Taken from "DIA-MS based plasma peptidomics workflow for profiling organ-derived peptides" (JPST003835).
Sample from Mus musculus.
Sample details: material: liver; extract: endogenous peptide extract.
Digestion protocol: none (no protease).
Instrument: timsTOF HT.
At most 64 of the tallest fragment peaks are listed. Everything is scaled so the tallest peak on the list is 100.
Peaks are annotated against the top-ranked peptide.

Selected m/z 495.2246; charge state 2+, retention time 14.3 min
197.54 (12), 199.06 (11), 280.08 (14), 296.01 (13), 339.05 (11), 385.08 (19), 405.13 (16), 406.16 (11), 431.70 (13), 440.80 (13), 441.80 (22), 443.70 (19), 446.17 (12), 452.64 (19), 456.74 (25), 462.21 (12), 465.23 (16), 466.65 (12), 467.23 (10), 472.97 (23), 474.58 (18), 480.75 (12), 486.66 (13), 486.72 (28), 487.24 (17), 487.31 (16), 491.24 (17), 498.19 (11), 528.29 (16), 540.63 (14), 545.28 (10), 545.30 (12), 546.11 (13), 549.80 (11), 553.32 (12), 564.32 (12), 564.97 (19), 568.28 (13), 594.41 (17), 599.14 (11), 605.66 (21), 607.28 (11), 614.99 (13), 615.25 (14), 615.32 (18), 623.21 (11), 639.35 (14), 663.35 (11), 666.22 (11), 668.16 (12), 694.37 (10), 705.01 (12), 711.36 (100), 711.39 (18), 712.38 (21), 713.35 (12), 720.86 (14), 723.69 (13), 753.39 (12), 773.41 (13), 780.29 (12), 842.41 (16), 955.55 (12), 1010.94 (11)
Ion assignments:
y7: 711.36
y5: 465.23
y8: 842.41
Call: M(+15.99)MFVKSSGS
How sure: 80%
Could also be: MM(+15.99)FVKSSGS 10%
Too few site-determining ions to place the modification firmly.
Observed mass: 988.435 Da